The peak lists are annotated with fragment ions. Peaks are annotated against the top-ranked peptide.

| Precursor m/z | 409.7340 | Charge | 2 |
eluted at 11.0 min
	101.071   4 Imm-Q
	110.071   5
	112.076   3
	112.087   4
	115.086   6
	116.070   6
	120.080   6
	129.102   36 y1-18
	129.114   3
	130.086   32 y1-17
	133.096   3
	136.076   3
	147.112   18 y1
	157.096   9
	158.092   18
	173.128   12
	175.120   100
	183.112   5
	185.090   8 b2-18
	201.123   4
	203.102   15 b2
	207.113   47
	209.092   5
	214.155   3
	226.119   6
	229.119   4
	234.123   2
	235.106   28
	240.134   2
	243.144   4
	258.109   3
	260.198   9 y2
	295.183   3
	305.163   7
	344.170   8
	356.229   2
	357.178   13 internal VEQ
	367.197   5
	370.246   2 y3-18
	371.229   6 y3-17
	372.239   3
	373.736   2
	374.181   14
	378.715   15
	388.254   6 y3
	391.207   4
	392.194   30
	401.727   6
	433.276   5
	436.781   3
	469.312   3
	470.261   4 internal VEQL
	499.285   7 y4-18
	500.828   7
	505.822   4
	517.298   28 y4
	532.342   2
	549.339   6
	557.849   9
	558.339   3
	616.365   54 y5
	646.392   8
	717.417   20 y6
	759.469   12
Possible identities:
1) TTVEQLK - 0.99
Precursor mass error: -1.3 ppm | Intensity explained: 37% | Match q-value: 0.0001 | Protein: Sulfatase (Amuc_1074, B2UR15) | Protein positions: 515-521 | Observed mass: 817.453 Da | Residues the ladder does not order: none
Looks chimeric with: INKLLNVKGTK [z=3] - b3 356.229, y4 433.276, b4 469.312, y5 532.342, y6 646.392, y7 759.469

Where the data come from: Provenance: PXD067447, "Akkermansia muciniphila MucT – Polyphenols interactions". The specimen is from Akkermansia muciniphila ATCC BAA-835. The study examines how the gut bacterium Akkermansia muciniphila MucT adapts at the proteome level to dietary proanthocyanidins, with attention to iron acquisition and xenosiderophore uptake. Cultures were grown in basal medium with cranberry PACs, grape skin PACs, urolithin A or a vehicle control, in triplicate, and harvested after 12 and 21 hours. Experimental condition: strain: MucT (ATCC BAA-835); material: cells; medium: basal medium; treatment: vehicle control; time: 21 h. The digest was prepared with trypsin. Fragmentation: HCD; instrument: Orbitrap Exploris 480.